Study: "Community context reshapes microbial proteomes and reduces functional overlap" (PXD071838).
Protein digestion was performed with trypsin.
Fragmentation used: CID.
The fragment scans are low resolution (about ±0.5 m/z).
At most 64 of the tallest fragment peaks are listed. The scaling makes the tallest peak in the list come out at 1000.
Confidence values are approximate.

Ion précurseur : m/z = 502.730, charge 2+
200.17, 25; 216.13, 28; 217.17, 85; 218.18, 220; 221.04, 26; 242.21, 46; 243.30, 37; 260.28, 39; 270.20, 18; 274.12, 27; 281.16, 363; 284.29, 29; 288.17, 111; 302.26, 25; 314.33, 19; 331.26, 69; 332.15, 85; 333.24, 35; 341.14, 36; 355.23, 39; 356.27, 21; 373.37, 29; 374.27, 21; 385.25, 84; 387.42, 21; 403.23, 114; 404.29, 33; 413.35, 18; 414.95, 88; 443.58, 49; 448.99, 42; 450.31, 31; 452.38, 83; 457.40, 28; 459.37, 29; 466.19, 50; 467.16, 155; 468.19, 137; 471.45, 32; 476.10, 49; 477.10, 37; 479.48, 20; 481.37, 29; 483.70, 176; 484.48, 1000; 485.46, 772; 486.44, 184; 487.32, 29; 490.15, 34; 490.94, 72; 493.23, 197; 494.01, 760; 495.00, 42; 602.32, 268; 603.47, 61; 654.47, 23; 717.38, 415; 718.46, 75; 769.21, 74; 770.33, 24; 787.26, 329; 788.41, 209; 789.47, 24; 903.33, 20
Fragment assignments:
* 218.18 = y2
* 333.24 = y3
* 404.29 = y4
* 602.32 = y6
* 717.38 = y7
* 788.41 = y8
* 452.38 = y9++
* 217.17 = b2
* 288.17 = b3
* 403.23 = b4
* 787.26 = b8
* 270.20 = b3-H2O
* 385.25 = b4-H2O
* 494.01 = parent-H2O++
* 603.47 = y6 isotope
* 718.46 = y7 isotope
* 789.47 = y8 isotope
Peptide call: TN[Deamidated]ADTPADAK (99%)
Modified residues: deamidation on N2; Elemental formula: C40H65N11O19; Monoisotopic mass: 1003.4458 Da; Bond coverage: 7 of 9; Order taken from the database: T5-P6, A9-K10